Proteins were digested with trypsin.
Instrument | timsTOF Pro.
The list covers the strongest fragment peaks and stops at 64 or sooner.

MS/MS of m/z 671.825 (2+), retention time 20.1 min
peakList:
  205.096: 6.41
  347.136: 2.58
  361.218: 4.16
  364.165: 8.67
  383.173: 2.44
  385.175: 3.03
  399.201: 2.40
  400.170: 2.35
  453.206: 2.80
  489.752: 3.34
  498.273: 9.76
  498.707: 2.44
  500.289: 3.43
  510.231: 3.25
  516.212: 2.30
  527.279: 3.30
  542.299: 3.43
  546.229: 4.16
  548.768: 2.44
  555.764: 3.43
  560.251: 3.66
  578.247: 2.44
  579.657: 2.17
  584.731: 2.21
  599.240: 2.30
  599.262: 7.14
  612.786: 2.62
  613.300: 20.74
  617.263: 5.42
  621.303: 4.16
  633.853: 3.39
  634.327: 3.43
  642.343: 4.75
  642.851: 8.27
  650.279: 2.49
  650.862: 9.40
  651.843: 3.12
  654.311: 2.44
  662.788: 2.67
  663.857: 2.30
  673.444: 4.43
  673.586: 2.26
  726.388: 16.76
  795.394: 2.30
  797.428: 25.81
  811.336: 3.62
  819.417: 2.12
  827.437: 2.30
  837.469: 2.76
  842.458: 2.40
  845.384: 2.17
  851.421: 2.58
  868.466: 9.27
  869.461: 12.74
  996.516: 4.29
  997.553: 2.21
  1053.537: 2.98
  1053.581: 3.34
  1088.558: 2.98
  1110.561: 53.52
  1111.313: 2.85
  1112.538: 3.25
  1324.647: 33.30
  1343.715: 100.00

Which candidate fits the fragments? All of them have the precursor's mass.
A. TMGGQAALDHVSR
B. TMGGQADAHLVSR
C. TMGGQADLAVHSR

Best fit: A
Totals of matched b and y ions: 15 for A, 10 for B and 11 for C.

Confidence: very high
Fragment ions: a2 at 205.10 | b4 at 347.14 | y3 at 361.22 | y9-H2O 2+ at 489.75 | y4 at 498.27 | y10 2+ at 527.28 | b6 at 546.23 | b7-H2O at 599.26 | y12-NH3 2+ at 612.79 | y5 at 613.30 | b7 at 617.26 | y12 2+ at 621.30 | y6 at 726.39 | y7 at 797.43 | b9 at 845.38 | y8-NH3 at 851.42 | y8 at 868.47 | y9 at 996.52 | y10 at 1053.54 | y11 at 1110.56